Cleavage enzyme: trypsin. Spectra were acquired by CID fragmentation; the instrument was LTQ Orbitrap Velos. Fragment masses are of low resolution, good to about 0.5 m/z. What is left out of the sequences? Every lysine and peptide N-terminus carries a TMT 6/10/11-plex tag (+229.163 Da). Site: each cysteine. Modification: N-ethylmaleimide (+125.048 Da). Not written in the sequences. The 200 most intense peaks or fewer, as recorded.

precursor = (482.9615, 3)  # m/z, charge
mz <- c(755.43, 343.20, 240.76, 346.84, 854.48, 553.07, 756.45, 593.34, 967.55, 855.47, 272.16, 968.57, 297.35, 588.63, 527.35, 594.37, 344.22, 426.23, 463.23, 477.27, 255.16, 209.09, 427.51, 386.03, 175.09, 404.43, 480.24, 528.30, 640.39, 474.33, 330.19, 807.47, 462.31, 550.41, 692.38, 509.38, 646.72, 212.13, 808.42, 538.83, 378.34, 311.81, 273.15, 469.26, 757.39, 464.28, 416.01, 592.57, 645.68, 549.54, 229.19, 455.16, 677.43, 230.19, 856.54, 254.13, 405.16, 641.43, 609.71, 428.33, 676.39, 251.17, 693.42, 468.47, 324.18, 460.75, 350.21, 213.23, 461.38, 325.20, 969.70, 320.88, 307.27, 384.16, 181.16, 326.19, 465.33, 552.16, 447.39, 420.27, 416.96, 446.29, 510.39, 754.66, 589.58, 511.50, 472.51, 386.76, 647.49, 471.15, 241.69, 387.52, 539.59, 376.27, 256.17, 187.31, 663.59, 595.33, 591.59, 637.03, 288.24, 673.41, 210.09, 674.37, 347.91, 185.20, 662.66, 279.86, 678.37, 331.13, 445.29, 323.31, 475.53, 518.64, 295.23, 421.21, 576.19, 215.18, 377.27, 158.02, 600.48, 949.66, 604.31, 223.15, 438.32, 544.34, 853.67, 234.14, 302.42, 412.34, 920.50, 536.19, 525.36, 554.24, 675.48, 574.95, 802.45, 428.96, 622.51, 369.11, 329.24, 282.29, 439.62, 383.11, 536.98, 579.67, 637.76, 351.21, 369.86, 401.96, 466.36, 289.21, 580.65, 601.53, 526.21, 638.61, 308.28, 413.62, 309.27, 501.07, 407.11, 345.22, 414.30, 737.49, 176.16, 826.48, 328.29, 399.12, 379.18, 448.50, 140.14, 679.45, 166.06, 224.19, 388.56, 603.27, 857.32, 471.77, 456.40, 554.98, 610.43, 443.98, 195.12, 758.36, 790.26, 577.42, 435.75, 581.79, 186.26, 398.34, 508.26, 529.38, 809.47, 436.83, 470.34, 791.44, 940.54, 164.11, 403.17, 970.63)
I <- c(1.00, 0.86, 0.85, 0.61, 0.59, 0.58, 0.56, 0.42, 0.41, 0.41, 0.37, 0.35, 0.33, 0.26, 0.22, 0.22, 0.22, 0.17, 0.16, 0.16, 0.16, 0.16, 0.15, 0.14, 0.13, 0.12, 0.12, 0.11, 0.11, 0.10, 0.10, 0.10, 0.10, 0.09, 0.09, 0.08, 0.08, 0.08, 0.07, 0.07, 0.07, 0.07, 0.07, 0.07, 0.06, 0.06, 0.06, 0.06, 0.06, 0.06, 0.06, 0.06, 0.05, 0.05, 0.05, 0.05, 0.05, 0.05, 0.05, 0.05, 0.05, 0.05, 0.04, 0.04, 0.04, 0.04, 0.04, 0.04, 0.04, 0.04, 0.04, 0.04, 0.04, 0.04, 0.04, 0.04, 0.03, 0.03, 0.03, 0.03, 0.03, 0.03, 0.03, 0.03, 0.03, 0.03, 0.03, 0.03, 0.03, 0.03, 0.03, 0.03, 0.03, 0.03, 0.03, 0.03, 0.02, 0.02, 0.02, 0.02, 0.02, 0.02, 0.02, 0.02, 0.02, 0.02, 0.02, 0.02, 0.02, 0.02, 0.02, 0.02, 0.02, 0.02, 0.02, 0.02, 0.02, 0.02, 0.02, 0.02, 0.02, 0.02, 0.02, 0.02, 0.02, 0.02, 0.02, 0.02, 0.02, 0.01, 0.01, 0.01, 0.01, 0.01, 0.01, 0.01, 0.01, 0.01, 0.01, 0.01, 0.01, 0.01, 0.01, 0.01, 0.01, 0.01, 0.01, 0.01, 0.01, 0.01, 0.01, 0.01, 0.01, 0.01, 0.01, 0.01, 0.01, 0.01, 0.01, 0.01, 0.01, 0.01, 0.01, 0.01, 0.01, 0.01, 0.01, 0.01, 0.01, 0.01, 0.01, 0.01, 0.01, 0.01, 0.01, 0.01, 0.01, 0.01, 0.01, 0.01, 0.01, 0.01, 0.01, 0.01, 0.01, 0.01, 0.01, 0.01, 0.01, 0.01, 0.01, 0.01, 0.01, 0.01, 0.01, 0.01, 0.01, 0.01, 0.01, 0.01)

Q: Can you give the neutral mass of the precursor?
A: Take the m/z, subtract 1.00728, multiply what remains by 3, and you get 1445.863 Da.

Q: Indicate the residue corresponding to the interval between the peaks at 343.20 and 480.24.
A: The peaks are 137.04 apart, matching histidine (H) with residue mass 137.06.

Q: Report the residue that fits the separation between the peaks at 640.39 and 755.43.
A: The separation is 115.04, consistent with aspartate (D) at residue mass 115.03.

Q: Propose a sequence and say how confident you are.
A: PVTLDVLHAPR (99%)

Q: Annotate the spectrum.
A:
175.09 → y1
272.16 → y2
343.20 → y3
480.24 → y4
240.76 → y4(2+)
593.34 → y5
297.35 → y5(2+)
692.38 → y6
346.84 → y6(2+)
807.47 → y7
404.43 → y7(2+)
426.23 → b2
527.35 → b3
640.39 → b4
755.43 → b5
854.48 → b6
967.55 → b7
553.07 → b8(2+)
588.63 → b9(2+)
255.16 → y2-NH3
462.31 → y4-H2O
463.23 → y4-NH3
477.27 → prec-H2O(3+)
464.28 → y4-NH3+i
594.37 → y5+i
641.43 → b4+i
693.42 → y6+i
756.45 → b5+i
855.47 → b6+i